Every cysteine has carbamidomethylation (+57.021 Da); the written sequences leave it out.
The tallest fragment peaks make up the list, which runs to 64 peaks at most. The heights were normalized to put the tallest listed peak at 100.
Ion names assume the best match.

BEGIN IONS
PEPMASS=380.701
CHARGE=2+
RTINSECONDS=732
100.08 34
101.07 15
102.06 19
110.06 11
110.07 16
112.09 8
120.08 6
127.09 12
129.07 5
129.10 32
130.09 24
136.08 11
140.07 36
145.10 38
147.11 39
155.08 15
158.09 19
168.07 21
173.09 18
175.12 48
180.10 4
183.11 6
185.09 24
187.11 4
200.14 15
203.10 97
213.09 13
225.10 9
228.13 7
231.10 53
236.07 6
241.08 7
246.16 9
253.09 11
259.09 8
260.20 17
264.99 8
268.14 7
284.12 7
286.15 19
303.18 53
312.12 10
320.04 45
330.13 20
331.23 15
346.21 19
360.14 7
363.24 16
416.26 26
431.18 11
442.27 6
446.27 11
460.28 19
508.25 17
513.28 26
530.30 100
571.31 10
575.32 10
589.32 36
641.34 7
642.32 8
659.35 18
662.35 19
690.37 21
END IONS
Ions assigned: 102.06 [immonium E]; 112.09 [immonium R-NH3]; 158.09 [y1-NH3]; 175.12 [y1]; 203.10 [a2]; 213.09 [b2-H2O]; 231.10 [b2]; 246.16 [y2]; 286.15 [y3-NH3]; 303.18 [y3]; 416.26 [y4]; 513.28 [y5-NH3]; 530.30 [y5]; 641.34 [y6-H2O]; 642.32 [y6-NH3]; 659.35 [y6]
Peptide candidates: {"TENIGAR": "99%"}
Modifications: none
Formula: C30H53N11O12
Theoretical neutral mass: 759.3875 Da
Share of listed intensity explained: 40%
Cleavages seen: 6 of 6
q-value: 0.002
Precursor neutral mass: 759.387 Da
Residues whose order the peaks leave open: none

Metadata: Digest: trypsin. Source instrument: Q Exactive.